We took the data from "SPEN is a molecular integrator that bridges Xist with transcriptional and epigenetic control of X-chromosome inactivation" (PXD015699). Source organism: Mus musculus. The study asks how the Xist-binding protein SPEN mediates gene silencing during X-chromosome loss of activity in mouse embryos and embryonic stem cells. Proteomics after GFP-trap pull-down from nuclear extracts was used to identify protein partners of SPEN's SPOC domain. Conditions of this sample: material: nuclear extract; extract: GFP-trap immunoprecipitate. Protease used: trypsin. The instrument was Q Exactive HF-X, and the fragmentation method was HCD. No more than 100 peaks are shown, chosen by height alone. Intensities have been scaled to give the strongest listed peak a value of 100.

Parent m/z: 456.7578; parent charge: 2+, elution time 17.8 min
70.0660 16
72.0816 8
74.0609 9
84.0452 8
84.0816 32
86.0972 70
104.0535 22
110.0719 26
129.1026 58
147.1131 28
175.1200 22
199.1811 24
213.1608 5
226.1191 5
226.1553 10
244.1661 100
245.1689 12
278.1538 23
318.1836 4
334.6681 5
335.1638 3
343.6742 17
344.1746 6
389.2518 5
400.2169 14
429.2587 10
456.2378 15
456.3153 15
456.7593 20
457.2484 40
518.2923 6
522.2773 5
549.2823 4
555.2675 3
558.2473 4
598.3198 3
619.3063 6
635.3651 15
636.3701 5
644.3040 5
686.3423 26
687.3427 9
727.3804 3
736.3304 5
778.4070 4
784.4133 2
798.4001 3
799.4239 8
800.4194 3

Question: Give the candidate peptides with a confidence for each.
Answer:
  ILHRDMK: 98%

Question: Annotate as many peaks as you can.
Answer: [(147.1131, "y(1)"), (278.1538, "y(2)"), (549.2823, "y(4)"), (686.3423, "y(5)"), (343.6742, "y(5)^2"), (799.4239, "y(6)"), (400.2169, "y(6)^2"), (635.3651, "b(5)"), (318.1836, "b(5)^2"), (129.1026, "y(1)-18"), (334.6681, "y(5)-18^2"), (335.1638, "y(5)-17^2"), (199.1811, "a(2)"), (456.7593, "precursor^2"), (522.2773, "int. LHRD"), (84.0816, "imm(K-17)"), (86.0972, "imm(L/I)"), (104.0535, "imm(M)"), (110.0719, "imm(H)"), (344.1746, "y(5)^2 isotope"), (636.3701, "b(5) isotope"), (687.3427, "y(5) isotope")]

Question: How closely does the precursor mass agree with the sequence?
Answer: With a calculated m/z of 456.7578, the error comes to -0.1 ppm.

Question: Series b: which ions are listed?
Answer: b5.

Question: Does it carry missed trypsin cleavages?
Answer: 1, on the C-terminal side of R4.

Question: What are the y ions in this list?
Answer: y1, y2, y4, y5 and y6.